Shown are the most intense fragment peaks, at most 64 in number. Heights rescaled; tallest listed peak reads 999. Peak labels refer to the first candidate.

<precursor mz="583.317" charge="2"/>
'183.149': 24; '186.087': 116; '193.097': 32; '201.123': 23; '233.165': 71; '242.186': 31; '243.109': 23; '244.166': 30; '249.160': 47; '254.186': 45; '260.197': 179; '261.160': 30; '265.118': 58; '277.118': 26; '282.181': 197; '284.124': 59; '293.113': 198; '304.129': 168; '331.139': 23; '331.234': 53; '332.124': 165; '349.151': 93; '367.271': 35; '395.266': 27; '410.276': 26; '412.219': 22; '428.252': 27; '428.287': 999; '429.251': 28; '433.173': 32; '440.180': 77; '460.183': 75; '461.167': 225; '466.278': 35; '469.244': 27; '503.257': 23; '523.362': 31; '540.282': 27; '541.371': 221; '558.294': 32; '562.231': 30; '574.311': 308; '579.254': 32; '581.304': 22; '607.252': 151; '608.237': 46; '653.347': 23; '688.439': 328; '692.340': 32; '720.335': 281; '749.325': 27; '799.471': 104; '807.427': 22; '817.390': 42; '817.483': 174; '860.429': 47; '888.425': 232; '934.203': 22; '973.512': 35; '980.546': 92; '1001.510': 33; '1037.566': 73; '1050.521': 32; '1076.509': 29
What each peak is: b2 (186.087), int. FL-CO (233.165), y2-H2O (242.186), y2 (260.197), int. FL (261.160), int. YE-CO (265.118), int. EF (277.118), int. LPA (282.181), int. YE (293.113), b3-H2O (331.139), y3 (331.234), b3-NH3 (332.124), b3 (349.151), int. LPAI (395.266), y4-H2O (410.276), y4 (428.287), int. FLPA (429.251), int. YEF (440.180), b4-H2O (460.183), b4-NH3 (461.167), y5 (541.371), parent-H2O 2+ (574.311), b5-H2O (607.252), b5-NH3 (608.237), y6 (688.439), b6-H2O (720.335), y7-H2O (799.471), b7-H2O (817.390), y7 (817.483), b8-H2O (888.425), y8 (980.546), b9-H2O (1001.510), y9 (1037.566)
Putative peptide: QGYEFLPAIK
ID confidence: 99%
Matched intensity: 81% | Bonds covered: 8 of 9 | Source protein: Type I restriction enzyme endonuclease subunit (hsdR, Q8KBB1) | Residues: 50-59 | Species: Chlorobaculum tepidum | Precursor neutral mass: 1164.619 Da

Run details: In terms of species, the sample is from Chlorobaculum tepidum TLS. Digested with trypsin. Method used for fragmentation: HCD.